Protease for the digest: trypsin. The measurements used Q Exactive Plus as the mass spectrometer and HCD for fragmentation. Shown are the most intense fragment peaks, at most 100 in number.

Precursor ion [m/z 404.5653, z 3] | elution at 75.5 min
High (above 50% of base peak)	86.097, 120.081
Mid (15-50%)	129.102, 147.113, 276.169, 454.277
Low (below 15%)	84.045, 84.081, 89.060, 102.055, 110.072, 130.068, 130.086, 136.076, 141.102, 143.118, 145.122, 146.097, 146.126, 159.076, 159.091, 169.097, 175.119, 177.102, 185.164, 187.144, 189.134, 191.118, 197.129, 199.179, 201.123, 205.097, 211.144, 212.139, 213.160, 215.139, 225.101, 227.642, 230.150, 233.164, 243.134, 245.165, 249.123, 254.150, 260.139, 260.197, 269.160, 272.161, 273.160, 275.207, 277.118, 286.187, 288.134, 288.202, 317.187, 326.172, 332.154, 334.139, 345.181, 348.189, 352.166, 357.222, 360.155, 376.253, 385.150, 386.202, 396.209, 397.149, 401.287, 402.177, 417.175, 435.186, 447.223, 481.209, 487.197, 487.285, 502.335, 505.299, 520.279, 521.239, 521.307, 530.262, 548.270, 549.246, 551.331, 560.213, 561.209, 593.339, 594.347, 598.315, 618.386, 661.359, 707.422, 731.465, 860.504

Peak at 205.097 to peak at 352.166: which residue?
Delta = 147.069; match: phenylalanine (F) (residue mass 147.068).

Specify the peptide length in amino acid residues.
10 amino acid residues.

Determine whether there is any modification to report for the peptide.
No, none to report.

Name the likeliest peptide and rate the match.
1) FGFEIIETKK (90%)

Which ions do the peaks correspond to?
- 84.045: immonium E-H2O
- 84.081: immonium K-NH3
- 86.097: immonium L/I
- 102.055: immonium E
- 120.081: immonium F
- 129.102: y1-H2O
- 130.086: y1-NH3
- 147.113: y1
- 177.102: a2
- 205.097: b2
- 212.139: int TK-H2O
- 215.139: int EI-CO
- 230.150: int TK
- 243.134: int EI
- 249.123: int FE-CO
- 275.207: y2
- 277.118: int FE
- 334.139: int GFE
- 352.166: b3
- 376.253: y3
- 447.223: int GFEI
- 481.209: b4
- 487.285: y4-H2O
- 505.299: y4
- 618.386: y5
- 731.465: y6
- 860.504: y7

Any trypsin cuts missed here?
Number missed: 1, directly after K9.

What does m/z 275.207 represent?
For m/z 275.207, the assignment is y2: the last 2 residues (KK), charge 1+.

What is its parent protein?
N-alpha-acetyltransferase 50 (NAA50, Q9GZZ1), residues 127 to 136.

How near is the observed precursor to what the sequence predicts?
Referenced to the computed m/z of 404.5605, the error is +11.8 ppm.